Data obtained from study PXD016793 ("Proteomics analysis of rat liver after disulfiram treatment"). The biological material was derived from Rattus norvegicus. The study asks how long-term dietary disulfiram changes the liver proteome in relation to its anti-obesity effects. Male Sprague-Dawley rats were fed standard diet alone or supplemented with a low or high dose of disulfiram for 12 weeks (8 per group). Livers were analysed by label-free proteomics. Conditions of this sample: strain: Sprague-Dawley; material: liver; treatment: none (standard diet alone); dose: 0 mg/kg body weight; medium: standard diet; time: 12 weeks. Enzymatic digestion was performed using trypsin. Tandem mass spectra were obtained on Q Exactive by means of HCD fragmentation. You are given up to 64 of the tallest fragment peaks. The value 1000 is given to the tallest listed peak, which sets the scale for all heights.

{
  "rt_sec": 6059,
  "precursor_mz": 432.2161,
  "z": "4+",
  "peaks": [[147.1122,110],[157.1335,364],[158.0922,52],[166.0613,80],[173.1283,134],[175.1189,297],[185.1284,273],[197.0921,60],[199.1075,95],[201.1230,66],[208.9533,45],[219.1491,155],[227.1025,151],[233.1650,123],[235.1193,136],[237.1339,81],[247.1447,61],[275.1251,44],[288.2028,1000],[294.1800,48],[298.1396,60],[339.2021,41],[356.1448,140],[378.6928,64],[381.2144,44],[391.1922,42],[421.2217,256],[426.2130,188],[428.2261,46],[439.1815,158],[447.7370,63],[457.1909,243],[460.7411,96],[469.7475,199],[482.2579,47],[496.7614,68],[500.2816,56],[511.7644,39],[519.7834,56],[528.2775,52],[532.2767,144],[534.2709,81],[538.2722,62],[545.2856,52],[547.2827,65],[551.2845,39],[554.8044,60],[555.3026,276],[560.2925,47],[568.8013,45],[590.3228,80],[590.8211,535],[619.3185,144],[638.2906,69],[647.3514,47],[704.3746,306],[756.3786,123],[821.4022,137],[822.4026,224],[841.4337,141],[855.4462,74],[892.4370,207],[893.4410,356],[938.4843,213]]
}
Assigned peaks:
- y1, 147.1122
- y2, 294.1800
- y3, 381.2144
- y4, 482.2579
- y5, 619.3185
- y6, 756.3786
- y6^2+, 378.6928
- y7, 855.4462
- y7^2+, 428.2261
- y9^2+, 528.2775
- b2, 227.1025
- b3, 356.1448
- b4, 457.1909
- b4-H2O, 439.1815
- a2, 199.1075
Suggested sequence: PEETVDSIVHHTSFK [very strong]
PTMs: none | Formula: C76H116N20O26 | Monoisotopic mass: 1724.8370 Da | Precursor mass error: -1.0 ppm | Explained intensity: 17% | Cleavages seen: 11 of 14 | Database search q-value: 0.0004 | Source protein: Sulfotransferase 1A1 (Sult1a1, P17988) | Protein positions: 212-226 | Taxon: Rattus norvegicus | Precursor neutral mass: 1724.835 Da | Specificity: one end was not made by the enzyme | Order not shown by the fragments: P1-E2, V5-D6, S7-I8